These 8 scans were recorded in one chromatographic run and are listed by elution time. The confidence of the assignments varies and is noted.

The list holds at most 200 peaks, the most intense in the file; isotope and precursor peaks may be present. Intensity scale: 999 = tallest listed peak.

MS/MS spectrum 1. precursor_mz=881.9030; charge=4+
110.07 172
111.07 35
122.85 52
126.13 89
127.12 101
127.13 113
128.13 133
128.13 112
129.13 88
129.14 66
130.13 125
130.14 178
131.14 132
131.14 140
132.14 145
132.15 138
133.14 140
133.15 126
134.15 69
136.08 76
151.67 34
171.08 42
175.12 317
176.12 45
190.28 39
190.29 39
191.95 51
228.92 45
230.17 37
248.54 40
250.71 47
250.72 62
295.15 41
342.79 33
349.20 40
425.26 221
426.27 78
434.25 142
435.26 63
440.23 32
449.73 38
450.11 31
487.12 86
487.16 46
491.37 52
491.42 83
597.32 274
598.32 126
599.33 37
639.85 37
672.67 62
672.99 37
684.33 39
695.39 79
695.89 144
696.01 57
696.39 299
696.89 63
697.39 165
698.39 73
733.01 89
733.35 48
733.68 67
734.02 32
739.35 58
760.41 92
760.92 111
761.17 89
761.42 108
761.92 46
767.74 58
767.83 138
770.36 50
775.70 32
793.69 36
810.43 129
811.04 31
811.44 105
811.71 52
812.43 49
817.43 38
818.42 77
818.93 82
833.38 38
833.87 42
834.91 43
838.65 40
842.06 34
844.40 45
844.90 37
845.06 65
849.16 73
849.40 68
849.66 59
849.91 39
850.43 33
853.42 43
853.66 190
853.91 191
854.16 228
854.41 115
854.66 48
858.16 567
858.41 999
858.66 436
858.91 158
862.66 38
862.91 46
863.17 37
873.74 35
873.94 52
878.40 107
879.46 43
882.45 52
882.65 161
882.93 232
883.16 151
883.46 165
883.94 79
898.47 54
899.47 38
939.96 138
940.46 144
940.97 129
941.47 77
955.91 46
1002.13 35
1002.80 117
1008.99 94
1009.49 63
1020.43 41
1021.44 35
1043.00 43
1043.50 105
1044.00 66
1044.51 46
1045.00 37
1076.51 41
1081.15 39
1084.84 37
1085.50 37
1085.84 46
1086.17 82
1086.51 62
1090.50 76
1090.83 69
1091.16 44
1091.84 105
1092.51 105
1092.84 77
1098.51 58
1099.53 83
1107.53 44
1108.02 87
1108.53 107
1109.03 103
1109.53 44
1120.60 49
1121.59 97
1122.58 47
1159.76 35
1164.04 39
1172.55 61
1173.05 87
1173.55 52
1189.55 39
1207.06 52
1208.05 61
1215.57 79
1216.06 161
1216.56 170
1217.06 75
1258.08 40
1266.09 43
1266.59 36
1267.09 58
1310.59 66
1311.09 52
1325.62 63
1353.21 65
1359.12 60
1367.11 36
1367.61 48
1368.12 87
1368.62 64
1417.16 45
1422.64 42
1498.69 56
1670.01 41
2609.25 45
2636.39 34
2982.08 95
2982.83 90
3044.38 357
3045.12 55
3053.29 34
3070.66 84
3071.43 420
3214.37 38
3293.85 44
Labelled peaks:
175.12	y1 +R
425.26	y3 +LH
1120.60	y9
695.39	y11²⁺ +IR
817.43	y13²⁺ +DE
434.25	b1 +(tmtpro)-E
597.32	b2 +Y
696.39	b3 +V
810.43	b4 +N
295.15	y2-NH3
1043.00	y17-NH3²⁺
879.46	b5-H3PO4
1325.62	b9-H3PO4
110.07	imm(H)
136.08	imm(Y)
126.13	tag reporter
127.12	tag reporter
127.13	tag reporter
128.13	tag reporter
128.13	tag reporter
129.13	tag reporter
129.14	tag reporter
130.13	tag reporter
130.14	tag reporter
131.14	tag reporter
131.14	tag reporter
132.14	tag reporter
132.15	tag reporter
133.14	tag reporter
133.15	tag reporter
134.15	tag reporter
111.07	imm(H) M+1
176.12	y1 M+1
426.27	y3 M+1
435.26	b1 M+1
598.32	b2 M+1
599.33	b2 M+2
697.39	b3 M+1
698.39	b3 M+2
811.44	b4 M+1
1043.50	y17-NH3²⁺ M+1
1044.00	y17-NH3²⁺ M+2
1044.51	y17-NH3²⁺ M+3
Sequence: (tmtpro)-EYVNS(ph)TSEESHDEDEIRPVQQQDLHR (confidence 45%); else (tmtpro)-EYVNSTS(ph)EESHDEDEIRPVQQQDLHR (confidence 20%); else (tmtpro)-EYVNST(ph)SEESHDEDEIRPVQQQDLHR (confidence 15%); else (tmtpro)-EYVNSTSEES(ph)HDEDEIRPVQQQDLHR (confidence 10%)

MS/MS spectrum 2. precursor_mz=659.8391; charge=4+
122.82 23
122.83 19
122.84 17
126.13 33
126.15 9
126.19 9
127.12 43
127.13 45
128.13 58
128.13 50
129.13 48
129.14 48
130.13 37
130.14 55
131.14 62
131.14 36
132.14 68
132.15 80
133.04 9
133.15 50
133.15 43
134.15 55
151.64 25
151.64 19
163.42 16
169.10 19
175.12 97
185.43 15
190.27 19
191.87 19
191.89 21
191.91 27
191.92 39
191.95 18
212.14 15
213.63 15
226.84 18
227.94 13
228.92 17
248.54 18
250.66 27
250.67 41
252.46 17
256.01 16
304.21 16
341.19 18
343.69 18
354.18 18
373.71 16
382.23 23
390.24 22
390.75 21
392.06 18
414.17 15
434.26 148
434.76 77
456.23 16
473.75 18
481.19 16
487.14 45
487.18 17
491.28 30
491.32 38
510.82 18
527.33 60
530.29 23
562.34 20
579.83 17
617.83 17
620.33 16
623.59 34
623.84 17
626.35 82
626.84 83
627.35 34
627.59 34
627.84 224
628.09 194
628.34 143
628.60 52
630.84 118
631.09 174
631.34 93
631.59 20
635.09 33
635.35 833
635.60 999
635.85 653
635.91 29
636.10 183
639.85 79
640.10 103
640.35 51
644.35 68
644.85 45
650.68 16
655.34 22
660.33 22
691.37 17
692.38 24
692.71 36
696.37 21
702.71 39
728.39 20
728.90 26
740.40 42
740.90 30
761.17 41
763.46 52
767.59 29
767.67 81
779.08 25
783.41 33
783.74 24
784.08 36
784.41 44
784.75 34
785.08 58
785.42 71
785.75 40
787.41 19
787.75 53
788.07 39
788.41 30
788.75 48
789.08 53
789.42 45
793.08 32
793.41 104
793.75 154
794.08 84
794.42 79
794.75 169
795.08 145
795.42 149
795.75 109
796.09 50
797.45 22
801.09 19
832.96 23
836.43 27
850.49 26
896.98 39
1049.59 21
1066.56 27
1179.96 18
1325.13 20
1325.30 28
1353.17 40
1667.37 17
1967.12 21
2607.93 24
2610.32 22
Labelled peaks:
175.12	y1 +R
527.33	y5
390.75	y7²⁺ +PR
626.35	y12²⁺
740.40	y14²⁺ +VE
896.98	y17²⁺ +EAL
434.26	b1 +(tmtpro)-E
763.46	y7-NH3
382.23	y7-NH3²⁺
850.49	y8-NH3
1066.56	y10-NH3
617.83	y12-NH3²⁺
373.71	b4-H3PO4²⁺
473.75	b6-H3PO4²⁺
530.29	b7-H3PO4²⁺
579.83	b8-H3PO4²⁺
644.35	b9-H3PO4²⁺
728.39	b11-H3PO4²⁺
836.43	b13-H3PO4²⁺
635.35	prec-H3PO4⁴⁺
655.34	prec-H2O⁴⁺
341.19	int(SPR)
126.13	tag reporter
127.12	tag reporter
127.13	tag reporter
128.13	tag reporter
128.13	tag reporter
129.13	tag reporter
129.14	tag reporter
130.13	tag reporter
130.14	tag reporter
131.14	tag reporter
131.14	tag reporter
132.14	tag reporter
132.15	tag reporter
133.15	tag reporter
133.15	tag reporter
134.15	tag reporter
626.84	y12²⁺ M+1
627.35	y12²⁺ M+2
635.60	prec-H3PO4⁴⁺ M+1
635.85	prec-H3PO4⁴⁺ M+2
636.10	prec-H3PO4⁴⁺ M+3
644.85	b9-H3PO4²⁺ M+1
728.90	b11-H3PO4²⁺ M+1
740.90	y14²⁺ M+1
Sequence: (tmtpro)-ES(ph)SREALVEPASESPRPALAR (confidence 55%); else (tmtpro)-ESS(ph)REALVEPASESPRPALAR (confidence 40%)

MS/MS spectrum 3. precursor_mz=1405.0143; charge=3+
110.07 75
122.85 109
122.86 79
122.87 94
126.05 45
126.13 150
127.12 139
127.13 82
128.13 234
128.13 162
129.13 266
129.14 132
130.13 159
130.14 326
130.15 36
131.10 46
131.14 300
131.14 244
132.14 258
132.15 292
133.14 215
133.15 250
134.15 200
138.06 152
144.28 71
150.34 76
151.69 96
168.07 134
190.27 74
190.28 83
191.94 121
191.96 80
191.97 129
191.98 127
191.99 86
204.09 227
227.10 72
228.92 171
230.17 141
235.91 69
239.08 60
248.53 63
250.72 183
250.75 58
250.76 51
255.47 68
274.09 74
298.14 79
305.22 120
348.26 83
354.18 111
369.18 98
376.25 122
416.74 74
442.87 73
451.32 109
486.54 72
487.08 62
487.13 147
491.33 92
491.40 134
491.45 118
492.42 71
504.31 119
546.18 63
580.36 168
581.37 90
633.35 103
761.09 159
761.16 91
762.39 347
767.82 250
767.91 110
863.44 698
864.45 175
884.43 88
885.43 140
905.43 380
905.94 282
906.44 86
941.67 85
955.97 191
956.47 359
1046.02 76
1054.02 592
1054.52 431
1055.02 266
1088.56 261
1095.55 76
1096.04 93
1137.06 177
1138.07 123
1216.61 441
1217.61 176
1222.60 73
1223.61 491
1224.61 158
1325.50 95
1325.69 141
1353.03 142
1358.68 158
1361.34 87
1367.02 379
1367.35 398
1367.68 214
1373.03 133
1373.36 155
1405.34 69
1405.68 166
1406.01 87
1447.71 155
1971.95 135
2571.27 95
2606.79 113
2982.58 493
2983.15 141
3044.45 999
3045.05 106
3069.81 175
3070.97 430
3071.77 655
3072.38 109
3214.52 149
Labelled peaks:
451.32	y1 +K(tmtpro)
580.36	y2 +E
376.25	b1 +(tmtpro)-A
504.31	b2 +Q
633.35	b3 +E
762.39	b4 +E
863.44	b5 +T
1088.56	b7 +PQ
1216.61	b8 +Q
1447.71	b26-NH3²⁺
348.26	a1
110.07	imm(H)
305.22	cleaved tag
126.13	tag reporter
127.12	tag reporter
127.13	tag reporter
128.13	tag reporter
128.13	tag reporter
129.13	tag reporter
129.14	tag reporter
130.13	tag reporter
130.14	tag reporter
131.14	tag reporter
131.14	tag reporter
132.14	tag reporter
132.15	tag reporter
133.14	tag reporter
133.15	tag reporter
134.15	tag reporter
581.37	y2 M+1
864.45	b5 M+1
1217.61	b8 M+1
Sequence: (tmtpro)-AQEETPQQPEAAAAVTTPVTPAGHSHPETNS(ph)NEK(tmtpro) (confidence 30%); else (tmtpro)-AQEETPQQPEAAAAVTTPVTPAGHS(ph)HPETNSNEK(tmtpro) (confidence 15%); else (tmtpro)-AQEETPQQPEAAAAVTTPVTPAGHSHPET(ph)NSNEK(tmtpro) (confidence 15%); else (tmtpro)-AQEETPQQPEAAAAVTT(ph)PVTPAGHSHPETNSNEK(tmtpro) (confidence 10%); else something unlisted (confidence 30%)

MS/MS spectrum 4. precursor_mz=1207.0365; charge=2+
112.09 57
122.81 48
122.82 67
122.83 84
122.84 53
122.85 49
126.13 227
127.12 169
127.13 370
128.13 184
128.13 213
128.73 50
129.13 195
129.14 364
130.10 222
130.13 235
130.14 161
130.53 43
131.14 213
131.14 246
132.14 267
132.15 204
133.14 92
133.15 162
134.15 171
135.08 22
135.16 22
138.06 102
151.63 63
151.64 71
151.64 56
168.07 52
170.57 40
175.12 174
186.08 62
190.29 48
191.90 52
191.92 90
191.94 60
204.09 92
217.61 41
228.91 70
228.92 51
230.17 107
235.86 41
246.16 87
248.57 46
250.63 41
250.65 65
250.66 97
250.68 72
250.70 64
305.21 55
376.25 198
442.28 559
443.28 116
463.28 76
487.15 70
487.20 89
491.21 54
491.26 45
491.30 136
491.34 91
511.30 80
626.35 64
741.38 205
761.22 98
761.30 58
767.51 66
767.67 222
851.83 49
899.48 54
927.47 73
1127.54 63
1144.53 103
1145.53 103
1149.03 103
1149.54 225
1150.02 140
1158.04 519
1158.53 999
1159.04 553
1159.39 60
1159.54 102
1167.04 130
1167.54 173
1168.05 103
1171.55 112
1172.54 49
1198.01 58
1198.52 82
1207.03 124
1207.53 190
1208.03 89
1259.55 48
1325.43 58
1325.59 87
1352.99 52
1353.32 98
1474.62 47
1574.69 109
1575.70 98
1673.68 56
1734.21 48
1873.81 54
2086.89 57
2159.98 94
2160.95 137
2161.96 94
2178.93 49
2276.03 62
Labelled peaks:
175.12	y1 +R
246.16	y2 +A
442.28	y4 +PV
376.25	b1 +(tmtpro)-A
463.28	b2 +S
626.35	b3 +Y
741.38	b4 +D
927.47	b6 +SV
1171.55	b8 +ED
511.30	y5-H3PO4
1144.53	y11-H3PO4
1259.55	y12-H3PO4
1574.69	y15-H3PO4
899.48	a6
1158.04	prec-H3PO4²⁺
1198.01	prec-H2O²⁺
112.09	imm(R-NH3)
305.21	cleaved tag
126.13	tag reporter
127.12	tag reporter
127.13	tag reporter
128.13	tag reporter
128.13	tag reporter
129.13	tag reporter
129.14	tag reporter
130.13	tag reporter
130.14	tag reporter
131.14	tag reporter
131.14	tag reporter
132.14	tag reporter
132.15	tag reporter
133.14	tag reporter
133.15	tag reporter
134.15	tag reporter
135.16	tag reporter
443.28	y4 M+1
1145.53	y11-H3PO4 M+1
1158.53	prec-H3PO4²⁺ M+1
1159.04	prec-H3PO4²⁺ M+2
1159.54	prec-H3PO4²⁺ M+3
1172.54	b8 M+1
1198.52	prec-H2O²⁺ M+1
1575.70	y15-H3PO4 M+1
Sequence: (tmtpro)-ASYDSVEDSSESENS(ph)PVAR (confidence 85%); else something unlisted (confidence 15%)
Calculated mass: 2412.0291 Da; Order not shown by the fragments: S5-V6, E7-D8, S9-S15, P16-V17

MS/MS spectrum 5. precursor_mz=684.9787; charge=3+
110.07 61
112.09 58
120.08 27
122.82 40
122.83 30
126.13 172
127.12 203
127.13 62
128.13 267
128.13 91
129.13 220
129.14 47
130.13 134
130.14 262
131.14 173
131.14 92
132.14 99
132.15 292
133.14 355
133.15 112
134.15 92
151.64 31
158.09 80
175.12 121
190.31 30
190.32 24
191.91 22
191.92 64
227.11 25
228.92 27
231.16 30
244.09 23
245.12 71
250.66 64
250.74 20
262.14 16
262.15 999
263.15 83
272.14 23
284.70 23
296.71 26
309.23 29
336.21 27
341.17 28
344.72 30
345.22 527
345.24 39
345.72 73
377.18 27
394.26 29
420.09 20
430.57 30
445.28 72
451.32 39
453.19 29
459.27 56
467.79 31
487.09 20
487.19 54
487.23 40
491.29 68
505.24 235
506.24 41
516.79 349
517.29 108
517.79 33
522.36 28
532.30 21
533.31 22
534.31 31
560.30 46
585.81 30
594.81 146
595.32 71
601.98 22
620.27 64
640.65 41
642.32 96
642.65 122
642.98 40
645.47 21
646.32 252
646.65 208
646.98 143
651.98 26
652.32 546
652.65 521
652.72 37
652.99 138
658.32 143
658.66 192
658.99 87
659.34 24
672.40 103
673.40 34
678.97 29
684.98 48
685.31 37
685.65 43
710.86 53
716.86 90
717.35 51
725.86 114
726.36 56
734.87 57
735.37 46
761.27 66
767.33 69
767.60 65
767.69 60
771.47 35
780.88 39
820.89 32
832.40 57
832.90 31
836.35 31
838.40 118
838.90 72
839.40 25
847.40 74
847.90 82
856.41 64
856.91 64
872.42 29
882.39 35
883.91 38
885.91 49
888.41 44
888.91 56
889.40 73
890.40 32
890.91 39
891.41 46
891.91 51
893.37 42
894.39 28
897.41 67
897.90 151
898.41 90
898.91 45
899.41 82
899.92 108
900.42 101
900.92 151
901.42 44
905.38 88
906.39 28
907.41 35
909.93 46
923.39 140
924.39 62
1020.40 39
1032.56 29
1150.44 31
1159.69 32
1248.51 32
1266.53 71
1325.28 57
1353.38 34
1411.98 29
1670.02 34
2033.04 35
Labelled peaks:
175.12	y1 +R
262.15	y2 +S
377.18	y3 +D
505.24	y4 +Q
620.27	y5 +D
767.33	y6 +F
231.16	b1²⁺ +(tmtpro)-R
345.22	b3²⁺ +LD
459.27	b5²⁺ +VE
1032.56	b6 +D
516.79	b6²⁺
560.30	b7²⁺ +S
158.09	y1-NH3
245.12	y2-NH3
487.23	y4-H2O
836.35	y7-H3PO4
923.39	y8-H3PO4
1266.53	y11-H3PO4
672.40	b3-NH3
336.21	b3-H2O²⁺
771.47	b4-NH3
594.81	b8-H3PO4²⁺
725.86	b10-H3PO4²⁺
847.40	b12-H3PO4²⁺
890.91	b13-H3PO4²⁺
652.32	prec-H3PO4³⁺
678.97	prec-H2O³⁺
684.98	prec³⁺
244.09	int(DQ)
112.09	imm(R-NH3)
120.08	imm(F)
126.13	tag reporter
127.12	tag reporter
127.13	tag reporter
128.13	tag reporter
128.13	tag reporter
129.13	tag reporter
129.14	tag reporter
130.13	tag reporter
130.14	tag reporter
131.14	tag reporter
131.14	tag reporter
132.14	tag reporter
132.15	tag reporter
133.14	tag reporter
133.15	tag reporter
134.15	tag reporter
263.15	y2 M+1
345.72	b3²⁺ M+1
506.24	y4 M+1
517.29	b6²⁺ M+1
517.79	b6²⁺ M+2
595.32	b8-H3PO4²⁺ M+1
652.65	prec-H3PO4³⁺ M+1
652.99	prec-H3PO4³⁺ M+2
673.40	b3-NH3 M+1
685.31	prec³⁺ M+1
685.65	prec³⁺ M+2
726.36	b10-H3PO4²⁺ M+1
847.90	b12-H3PO4²⁺ M+1
891.41	b13-H3PO4²⁺ M+1
891.91	b13-H3PO4²⁺ M+2
924.39	y8-H3PO4 M+1
Sequence: (tmtpro)-RLDVEDSS(ph)FDQDSR (confidence 98%)
Calculated mass: 2051.9122 Da; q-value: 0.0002; Order not shown by the fragments: L2-D3, V4-E5

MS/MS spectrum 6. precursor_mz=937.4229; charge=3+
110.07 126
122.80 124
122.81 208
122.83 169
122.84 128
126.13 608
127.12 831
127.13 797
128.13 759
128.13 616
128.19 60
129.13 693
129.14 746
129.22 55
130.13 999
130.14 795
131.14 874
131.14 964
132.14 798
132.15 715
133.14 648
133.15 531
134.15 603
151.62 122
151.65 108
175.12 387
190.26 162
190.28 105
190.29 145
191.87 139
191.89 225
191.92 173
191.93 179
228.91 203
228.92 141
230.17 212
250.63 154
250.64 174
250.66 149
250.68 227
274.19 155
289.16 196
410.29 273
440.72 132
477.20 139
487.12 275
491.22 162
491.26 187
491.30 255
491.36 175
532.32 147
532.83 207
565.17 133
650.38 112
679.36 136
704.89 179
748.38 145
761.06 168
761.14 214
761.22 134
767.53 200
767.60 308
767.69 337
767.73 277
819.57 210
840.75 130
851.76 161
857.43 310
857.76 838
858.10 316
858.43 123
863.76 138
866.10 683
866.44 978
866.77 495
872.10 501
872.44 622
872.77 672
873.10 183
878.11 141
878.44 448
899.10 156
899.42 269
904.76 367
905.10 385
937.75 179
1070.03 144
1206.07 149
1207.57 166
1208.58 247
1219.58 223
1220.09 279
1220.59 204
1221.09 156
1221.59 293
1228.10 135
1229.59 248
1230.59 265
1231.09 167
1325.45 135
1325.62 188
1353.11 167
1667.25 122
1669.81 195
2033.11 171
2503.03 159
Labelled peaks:
175.12	y1 +R
274.19	y2 +V
819.57	y4 +LK(tmtpro)
410.29	y4²⁺
532.32	y6²⁺ +ED
704.89	y9²⁺ +TED
679.36	b4
748.38	b5-H3PO4
904.76	prec-H3PO4³⁺
126.13	tag reporter
127.12	tag reporter
127.13	tag reporter
128.13	tag reporter
128.13	tag reporter
129.13	tag reporter
129.14	tag reporter
130.13	tag reporter
130.14	tag reporter
131.14	tag reporter
131.14	tag reporter
132.14	tag reporter
132.15	tag reporter
133.14	tag reporter
133.15	tag reporter
134.15	tag reporter
905.10	prec-H3PO4³⁺ M+1
Sequence: (tmtpro)-GSTES(ph)C(cam)NT(ph)TTEDEDLK(tmtpro)VR (confidence 40%); else (tmtpro)-GSTES(ph)C(cam)NTT(ph)TEDEDLK(tmtpro)VR (confidence 40%); else (tmtpro)-GSTES(ph)C(cam)NTTT(ph)EDEDLK(tmtpro)VR (confidence 5%); else something unlisted (confidence 15%)

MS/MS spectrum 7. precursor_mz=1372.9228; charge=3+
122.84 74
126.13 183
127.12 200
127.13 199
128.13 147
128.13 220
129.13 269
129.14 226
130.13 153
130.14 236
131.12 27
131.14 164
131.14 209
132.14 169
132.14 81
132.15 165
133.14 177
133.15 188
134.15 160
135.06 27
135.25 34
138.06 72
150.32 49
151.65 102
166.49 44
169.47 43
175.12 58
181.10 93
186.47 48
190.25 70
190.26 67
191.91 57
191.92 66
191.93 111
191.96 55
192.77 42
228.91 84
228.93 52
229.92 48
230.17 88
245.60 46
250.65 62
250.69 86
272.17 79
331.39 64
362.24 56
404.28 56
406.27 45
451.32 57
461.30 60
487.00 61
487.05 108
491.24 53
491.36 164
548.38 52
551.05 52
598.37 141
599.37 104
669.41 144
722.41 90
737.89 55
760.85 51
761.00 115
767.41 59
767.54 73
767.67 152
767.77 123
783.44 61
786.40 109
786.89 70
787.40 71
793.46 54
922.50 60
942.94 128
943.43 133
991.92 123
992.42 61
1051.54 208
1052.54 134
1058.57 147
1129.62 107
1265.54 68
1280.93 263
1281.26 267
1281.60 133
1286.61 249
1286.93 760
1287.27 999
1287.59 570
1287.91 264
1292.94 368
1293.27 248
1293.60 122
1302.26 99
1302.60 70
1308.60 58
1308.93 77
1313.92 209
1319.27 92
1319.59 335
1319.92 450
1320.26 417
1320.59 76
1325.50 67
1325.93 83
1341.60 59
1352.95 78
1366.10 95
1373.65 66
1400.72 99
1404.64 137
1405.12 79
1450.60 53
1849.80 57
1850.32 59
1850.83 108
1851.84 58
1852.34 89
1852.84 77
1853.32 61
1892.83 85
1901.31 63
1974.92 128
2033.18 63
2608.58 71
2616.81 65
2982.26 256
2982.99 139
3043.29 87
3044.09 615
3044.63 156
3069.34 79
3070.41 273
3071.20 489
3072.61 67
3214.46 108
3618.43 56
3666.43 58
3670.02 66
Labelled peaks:
175.12	y1 +R
598.37	y5
669.41	y6 +A
783.44	y7 +N
1058.57	y10 +GAF
1129.62	y11 +A
1400.72	y14 +AAE
362.24	b1 +(tmtpro)-G
461.30	b2 +V
722.41	b4 +NF
793.46	b5 +A
922.50	b6 +E
1051.54	b7 +E
126.13	tag reporter
127.12	tag reporter
127.13	tag reporter
128.13	tag reporter
128.13	tag reporter
129.13	tag reporter
129.14	tag reporter
130.13	tag reporter
130.14	tag reporter
131.14	tag reporter
131.14	tag reporter
132.14	tag reporter
132.14	tag reporter
132.15	tag reporter
133.14	tag reporter
133.15	tag reporter
134.15	tag reporter
599.37	y5 M+1
1052.54	b7 M+1
Sequence: (tmtpro)-GVNFAEEPM(ox)RS(ph)DS(ph)ENGEEEEAAEAGAFNAPVINR (confidence 90%)
Calculated mass: 4115.7418 Da; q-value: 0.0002; Order not shown by the fragments: N3-F4, P8-E20, A21-E23, G25-F27, P30-N33

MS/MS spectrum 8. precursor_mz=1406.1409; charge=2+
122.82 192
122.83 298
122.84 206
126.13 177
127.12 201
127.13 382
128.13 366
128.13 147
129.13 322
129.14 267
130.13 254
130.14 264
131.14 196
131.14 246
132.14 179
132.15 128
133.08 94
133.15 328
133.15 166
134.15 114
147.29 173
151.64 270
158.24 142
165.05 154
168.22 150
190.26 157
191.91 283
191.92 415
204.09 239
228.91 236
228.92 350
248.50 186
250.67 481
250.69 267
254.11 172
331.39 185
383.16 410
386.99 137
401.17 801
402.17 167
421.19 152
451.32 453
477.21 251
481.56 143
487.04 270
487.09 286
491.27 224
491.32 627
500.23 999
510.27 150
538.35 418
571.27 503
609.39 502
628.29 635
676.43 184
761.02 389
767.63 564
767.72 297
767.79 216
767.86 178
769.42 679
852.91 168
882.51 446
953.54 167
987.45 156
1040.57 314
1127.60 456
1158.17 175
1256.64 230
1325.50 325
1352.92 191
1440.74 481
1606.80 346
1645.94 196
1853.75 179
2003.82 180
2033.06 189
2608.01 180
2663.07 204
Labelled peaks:
451.32	y1 +K(tmtpro)
538.35	y2 +S
609.39	y3 +A
769.42	y4 +C(cam)
882.51	y5 +L
953.54	y6 +A
1040.57	y7 +S
1127.60	y8 +S
1256.64	y9 +E
1440.74	y11 +PS
852.91	y13²⁺ +PS(ph)
401.17	b4
500.23	b5 +V
571.27	b6 +A
628.29	b7 +G
1606.80	y13-H3PO4
254.11	b3-H2O
383.16	b4-H2O
126.13	tag reporter
127.12	tag reporter
127.13	tag reporter
128.13	tag reporter
128.13	tag reporter
129.13	tag reporter
129.14	tag reporter
130.13	tag reporter
130.14	tag reporter
131.14	tag reporter
131.14	tag reporter
132.14	tag reporter
132.15	tag reporter
133.15	tag reporter
133.15	tag reporter
134.15	tag reporter
402.17	b4 M+1
Sequence: (ac)-AASEVAGLGAGT(ph)PS(ph)PSESSALC(cam)ASK(tmtpro) (confidence 98%)
Calculated mass: 2810.2407 Da; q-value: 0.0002; Order not shown by the fragments: A1-E4, L8-T12, P13-S14, P15-S16

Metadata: Species sampled: Mus musculus. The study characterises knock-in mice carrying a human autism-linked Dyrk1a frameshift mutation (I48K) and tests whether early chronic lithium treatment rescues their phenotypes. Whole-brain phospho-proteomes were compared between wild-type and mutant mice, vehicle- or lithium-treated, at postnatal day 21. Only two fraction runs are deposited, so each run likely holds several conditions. Sample conditions: material: whole brain; time: postnatal day 21; extract: phosphopeptide immunoaffinity enrichment. Digestion: trypsin. Instrument: Orbitrap Fusion (fragmentation by HCD).